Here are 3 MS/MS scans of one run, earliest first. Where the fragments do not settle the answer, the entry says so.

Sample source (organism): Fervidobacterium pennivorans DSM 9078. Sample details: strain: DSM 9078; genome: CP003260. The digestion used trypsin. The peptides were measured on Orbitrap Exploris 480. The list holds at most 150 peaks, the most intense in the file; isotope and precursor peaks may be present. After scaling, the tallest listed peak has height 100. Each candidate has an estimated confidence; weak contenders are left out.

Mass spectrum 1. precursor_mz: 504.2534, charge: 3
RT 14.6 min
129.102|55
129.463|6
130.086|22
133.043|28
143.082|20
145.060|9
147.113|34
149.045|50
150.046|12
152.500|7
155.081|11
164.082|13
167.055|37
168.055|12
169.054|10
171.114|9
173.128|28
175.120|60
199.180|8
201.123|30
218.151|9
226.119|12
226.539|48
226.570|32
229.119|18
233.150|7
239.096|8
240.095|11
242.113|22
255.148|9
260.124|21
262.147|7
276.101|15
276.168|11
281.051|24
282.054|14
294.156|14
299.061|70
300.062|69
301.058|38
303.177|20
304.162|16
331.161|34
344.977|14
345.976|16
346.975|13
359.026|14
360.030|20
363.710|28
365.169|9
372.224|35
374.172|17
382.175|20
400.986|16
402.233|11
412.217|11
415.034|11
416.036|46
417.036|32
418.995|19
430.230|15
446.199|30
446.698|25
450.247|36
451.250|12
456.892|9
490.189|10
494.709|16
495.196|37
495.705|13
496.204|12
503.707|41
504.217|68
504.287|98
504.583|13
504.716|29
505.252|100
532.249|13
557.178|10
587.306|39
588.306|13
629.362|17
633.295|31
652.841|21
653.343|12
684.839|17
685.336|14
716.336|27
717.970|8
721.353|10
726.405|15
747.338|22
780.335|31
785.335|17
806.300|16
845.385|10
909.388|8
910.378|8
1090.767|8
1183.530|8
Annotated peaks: 129.10 y1-H2O | 130.09 y1-NH3 | 143.08 b2 | 147.11 y1 | 201.12 y2-NH3 | 218.15 y2 | 363.71 y8 2+ | 372.22 y4 | 456.89 y13 3+ | 629.36 y7 | 652.84 y13-CH4SO 2+ | 653.34 y13-CH4SO 2+ 13C | 684.84 y13 2+ | 685.34 y13 2+ 13C | 726.41 y8 | 785.34 b7
Best hit: AASM(ox)DRHPGSLPGAK - 0.90
Calculated monoisotopic mass: 1509.7358 Da | Protein match: NAD(FAD)-dependent dehydrogenase (Ferpe_0559, H9UB01)

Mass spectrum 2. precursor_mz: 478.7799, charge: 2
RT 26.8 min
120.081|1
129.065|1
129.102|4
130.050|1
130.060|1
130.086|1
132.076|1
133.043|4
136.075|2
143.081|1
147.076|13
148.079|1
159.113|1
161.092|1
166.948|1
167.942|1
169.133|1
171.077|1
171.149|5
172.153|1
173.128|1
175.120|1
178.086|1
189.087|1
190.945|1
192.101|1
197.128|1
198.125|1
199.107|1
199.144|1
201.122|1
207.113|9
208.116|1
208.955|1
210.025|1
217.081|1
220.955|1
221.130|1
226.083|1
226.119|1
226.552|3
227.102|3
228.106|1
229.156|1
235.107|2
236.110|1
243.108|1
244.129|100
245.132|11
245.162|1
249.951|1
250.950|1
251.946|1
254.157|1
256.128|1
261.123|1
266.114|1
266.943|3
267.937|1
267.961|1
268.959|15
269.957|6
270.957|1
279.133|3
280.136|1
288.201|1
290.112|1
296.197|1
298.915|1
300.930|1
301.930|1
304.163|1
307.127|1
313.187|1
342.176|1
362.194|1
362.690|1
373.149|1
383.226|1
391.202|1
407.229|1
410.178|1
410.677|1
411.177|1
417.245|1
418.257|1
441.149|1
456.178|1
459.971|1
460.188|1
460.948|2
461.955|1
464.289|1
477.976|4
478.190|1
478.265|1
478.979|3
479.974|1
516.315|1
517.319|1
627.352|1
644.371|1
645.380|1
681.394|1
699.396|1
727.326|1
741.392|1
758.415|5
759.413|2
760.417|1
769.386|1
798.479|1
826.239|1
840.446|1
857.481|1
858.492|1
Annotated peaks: 171.15 a2 | 172.15 a2 13C | 175.12 y1 | 199.14 b2 | 288.20 y2 | 313.19 b3 | 627.35 y6-NH3 | 644.37 y6 | 645.38 y6 13C | 741.39 y7-NH3 | 758.42 y7 | 759.41 y7 13C | 760.42 y7 13C2 | 840.45 y8-NH3 | 857.48 y8 | 858.49 y8 13C
Best hit: VVNEIGGIR - 0.60

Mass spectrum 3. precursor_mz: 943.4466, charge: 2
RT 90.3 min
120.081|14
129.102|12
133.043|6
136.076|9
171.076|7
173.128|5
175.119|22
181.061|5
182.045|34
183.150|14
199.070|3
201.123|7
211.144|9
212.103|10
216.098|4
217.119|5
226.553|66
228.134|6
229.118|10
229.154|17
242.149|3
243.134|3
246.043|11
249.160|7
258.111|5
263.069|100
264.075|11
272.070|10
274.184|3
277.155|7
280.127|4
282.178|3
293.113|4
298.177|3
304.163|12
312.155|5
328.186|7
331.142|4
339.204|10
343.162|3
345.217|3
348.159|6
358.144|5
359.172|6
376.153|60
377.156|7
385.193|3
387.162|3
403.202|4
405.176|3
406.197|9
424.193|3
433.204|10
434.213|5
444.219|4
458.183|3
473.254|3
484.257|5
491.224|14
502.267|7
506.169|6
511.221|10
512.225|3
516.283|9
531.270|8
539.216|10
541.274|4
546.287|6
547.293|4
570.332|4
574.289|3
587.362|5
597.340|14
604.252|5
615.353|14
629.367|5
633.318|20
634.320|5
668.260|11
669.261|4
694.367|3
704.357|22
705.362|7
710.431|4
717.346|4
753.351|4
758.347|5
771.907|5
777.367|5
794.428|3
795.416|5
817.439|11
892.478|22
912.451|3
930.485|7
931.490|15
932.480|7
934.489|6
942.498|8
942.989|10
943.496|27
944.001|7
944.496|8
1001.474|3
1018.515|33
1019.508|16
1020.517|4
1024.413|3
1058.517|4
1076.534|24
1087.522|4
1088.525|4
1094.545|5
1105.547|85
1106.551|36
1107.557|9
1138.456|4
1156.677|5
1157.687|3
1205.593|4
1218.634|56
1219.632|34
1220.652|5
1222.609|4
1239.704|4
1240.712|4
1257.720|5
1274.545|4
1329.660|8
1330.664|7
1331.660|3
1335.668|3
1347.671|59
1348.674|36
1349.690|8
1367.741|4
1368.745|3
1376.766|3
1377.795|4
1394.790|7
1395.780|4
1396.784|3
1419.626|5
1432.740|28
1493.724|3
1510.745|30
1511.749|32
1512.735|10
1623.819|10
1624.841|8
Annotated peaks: 136.08 immonium Y | 173.13 internal LS-CO | 175.12 y1 | 199.07 b2-CH4SO | 201.12 internal LS | 228.13 internal NL | 243.13 internal EL | 249.16 internal LY-CO | 263.07 b2 | 264.08 b2 13C | 277.16 internal LY | 293.11 internal YE | 304.16 y2 | 312.16 b3-CH4SO | 348.16 a3 | 358.14 b3-H2O | 376.15 b3 | 377.16 b3 13C | 406.20 internal LYE | 424.19 internal M(ox)LY | 433.20 y3 | 511.22 a4 | 512.23 a4 13C | 539.22 b4 | 546.29 y4 | 547.29 y4 13C | 633.32 y5 | 634.32 y5 13C | 668.26 b5 | 669.26 b5 13C | 704.36 y6 | 705.36 y6 13C | 717.35 b6-CH4SO | 817.44 y7 | 931.49 y8 | 1018.52 y9 | 1088.53 y10-NH3 | 1105.55 y10 | 1106.55 y10 13C | 1107.56 y10 13C2 | 1218.63 y11 | 1219.63 y11 13C | 1329.66 y12-H2O | 1330.66 y12-H2O 13C | 1331.66 y12-H2O 13C2 | 1347.67 y12 | 1348.67 y12 13C | 1493.72 y13-NH3 | 1510.75 y13 | 1511.75 y13 13C | 1623.82 y14
Best hit: DM(ox)LYELSSNLASLEER - 0.99
Calculated monoisotopic mass: 1884.8775 Da | Protein match: S-layer protein (Ferpe_1923, H9UEM9)